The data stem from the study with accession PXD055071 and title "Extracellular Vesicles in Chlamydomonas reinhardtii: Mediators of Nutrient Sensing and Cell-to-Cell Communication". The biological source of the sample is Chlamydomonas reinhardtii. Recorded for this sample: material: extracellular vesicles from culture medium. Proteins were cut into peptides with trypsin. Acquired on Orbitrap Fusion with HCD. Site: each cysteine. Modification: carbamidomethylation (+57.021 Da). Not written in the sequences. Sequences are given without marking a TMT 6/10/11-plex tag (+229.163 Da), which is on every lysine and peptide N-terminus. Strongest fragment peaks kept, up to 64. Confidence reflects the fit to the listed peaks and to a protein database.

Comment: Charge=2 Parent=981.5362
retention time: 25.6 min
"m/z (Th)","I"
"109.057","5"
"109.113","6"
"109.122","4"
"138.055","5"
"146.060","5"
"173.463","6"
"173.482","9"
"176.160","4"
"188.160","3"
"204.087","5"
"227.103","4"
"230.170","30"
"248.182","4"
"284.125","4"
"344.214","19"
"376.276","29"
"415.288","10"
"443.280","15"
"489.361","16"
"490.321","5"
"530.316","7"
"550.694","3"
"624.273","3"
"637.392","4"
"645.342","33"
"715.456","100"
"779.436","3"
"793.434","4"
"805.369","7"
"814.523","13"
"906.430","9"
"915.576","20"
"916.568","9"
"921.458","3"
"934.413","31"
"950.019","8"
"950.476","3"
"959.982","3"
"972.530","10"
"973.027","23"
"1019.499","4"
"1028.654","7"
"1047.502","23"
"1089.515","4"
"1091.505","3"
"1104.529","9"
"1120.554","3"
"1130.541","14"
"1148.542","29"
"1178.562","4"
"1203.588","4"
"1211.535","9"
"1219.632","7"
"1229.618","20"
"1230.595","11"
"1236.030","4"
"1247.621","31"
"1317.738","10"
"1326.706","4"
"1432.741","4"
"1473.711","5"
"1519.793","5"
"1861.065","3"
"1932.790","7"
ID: NVSDCEITVPEIK (99%)
Backbone bonds with an ion: 11 of 12 | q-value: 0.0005 | Source protein: Large ribosomal subunit protein bL9c (CHLRE_12g556050v5, A0A2K3D5T7) | Protein's organism: Chlamydomonas reinhardtii | Neutral mass: 1961.058 Da | Order not shown by the fragments: P10-E11
Annotation:
internal PE 227.103
cleaved tag 230.170
b1 344.214
y1 376.276
a2 415.288
b2 443.280
y2 489.361
b3 530.316
b4 645.342
y4 715.456
b5 805.369
y5 814.523
y6 915.576
b6 934.413
parent-H2O²⁺ 972.530
parent-NH3²⁺ 973.027
a7 1019.499
y7 1028.654
b7 1047.502
a8 1120.554
b8-H2O 1130.541
b8 1148.542
b9-H2O 1229.618
b9-NH3 1230.595
b9 1247.621
y9 1317.738
y10 1432.741
b11 1473.711
y11 1519.793